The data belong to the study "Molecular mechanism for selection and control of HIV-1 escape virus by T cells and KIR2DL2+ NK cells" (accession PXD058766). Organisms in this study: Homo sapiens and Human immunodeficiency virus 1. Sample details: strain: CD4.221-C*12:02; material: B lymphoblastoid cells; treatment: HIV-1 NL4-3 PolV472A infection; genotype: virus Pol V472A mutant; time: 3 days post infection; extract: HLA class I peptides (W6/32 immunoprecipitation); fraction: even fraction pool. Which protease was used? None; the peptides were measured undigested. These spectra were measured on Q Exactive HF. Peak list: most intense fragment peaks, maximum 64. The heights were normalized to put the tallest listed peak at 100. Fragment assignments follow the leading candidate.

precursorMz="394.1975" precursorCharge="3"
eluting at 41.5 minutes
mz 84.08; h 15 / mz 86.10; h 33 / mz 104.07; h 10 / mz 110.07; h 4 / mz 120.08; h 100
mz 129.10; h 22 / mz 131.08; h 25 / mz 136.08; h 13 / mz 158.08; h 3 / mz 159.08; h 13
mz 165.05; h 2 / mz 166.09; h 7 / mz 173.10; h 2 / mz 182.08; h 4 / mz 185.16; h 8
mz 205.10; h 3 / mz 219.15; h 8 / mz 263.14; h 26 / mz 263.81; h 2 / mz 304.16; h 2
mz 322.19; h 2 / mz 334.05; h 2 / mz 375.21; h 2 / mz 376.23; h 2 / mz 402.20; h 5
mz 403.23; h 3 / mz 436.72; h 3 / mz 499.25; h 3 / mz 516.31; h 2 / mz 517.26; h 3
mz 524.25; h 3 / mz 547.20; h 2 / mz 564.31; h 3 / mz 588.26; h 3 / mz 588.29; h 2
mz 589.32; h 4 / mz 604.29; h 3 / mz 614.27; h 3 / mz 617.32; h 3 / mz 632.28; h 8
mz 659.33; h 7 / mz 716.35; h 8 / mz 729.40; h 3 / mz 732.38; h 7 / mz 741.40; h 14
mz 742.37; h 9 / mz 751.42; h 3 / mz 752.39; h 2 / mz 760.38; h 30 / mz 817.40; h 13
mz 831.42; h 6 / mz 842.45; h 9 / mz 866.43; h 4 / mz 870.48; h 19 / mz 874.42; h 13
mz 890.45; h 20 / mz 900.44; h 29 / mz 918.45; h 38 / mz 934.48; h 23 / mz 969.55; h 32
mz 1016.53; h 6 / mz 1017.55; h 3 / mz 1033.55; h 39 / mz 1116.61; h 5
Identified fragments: Imm-K-NH3 (84.08); Imm-F (120.08); a2 (131.08); b2 (159.08); y1 (166.09); y2 (263.14); b4 (402.20); b10-H2O^2 (499.25); b8 (817.40); a9 (890.45); b9-H2O (900.44); b9 (918.45)
Match: SAKDARGMTPF, 0.99
PTMs: none; Molecular formula: C50H81N15O16S; Mass error: +0.0 ppm
Probable second peptide in the scan: FVRDM(ox)IREV, 3+, precursor 394.21. Ions: y3 (403.23); y4 (516.31); y7 (934.48); y8 (1033.55)